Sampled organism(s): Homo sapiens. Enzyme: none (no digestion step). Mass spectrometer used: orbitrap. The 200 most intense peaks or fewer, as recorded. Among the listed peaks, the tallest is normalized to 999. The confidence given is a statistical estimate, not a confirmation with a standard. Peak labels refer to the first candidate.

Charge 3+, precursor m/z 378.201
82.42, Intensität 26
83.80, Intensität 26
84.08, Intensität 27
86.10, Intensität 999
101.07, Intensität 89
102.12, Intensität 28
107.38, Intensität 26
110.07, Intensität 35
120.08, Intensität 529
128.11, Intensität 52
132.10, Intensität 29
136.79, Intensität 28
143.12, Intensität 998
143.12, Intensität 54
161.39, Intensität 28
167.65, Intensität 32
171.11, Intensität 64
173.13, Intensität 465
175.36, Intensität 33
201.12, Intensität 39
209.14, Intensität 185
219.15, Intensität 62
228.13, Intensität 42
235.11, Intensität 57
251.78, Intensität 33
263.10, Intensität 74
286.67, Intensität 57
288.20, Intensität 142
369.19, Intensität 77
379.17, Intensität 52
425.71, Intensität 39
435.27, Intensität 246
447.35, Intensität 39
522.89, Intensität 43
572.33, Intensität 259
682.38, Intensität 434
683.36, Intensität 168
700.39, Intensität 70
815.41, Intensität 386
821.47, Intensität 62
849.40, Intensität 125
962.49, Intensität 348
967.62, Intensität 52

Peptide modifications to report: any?
No, none to report.

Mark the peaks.
ion	m/z
y1 +L	132.10
y2 +R	288.20
y3 +F	435.27
y4 +H	572.33
y4++	286.67
y5 +Q	700.39
y6 +D	815.41
y7 +F	962.49
b2 +GL	171.11
y5-NH3	683.36
a2	143.12
int. FD-CO	235.11
int. FD	263.10
immonium L/I	86.10
immonium Q	101.07
immonium H	110.07
immonium F	120.08

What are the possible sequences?
GLFDQHFRL (99%)

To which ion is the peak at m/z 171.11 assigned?
The signal at m/z 171.11 is annotated b2: the first 2 residues (GL), charge 1+.

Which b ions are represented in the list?
b2.

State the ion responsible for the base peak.
The peak at m/z 86.10 is immonium L/I: the immonium ion of leucine or isoleucine.

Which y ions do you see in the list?
y1, y2, y3, y4, y5, y6 and y7.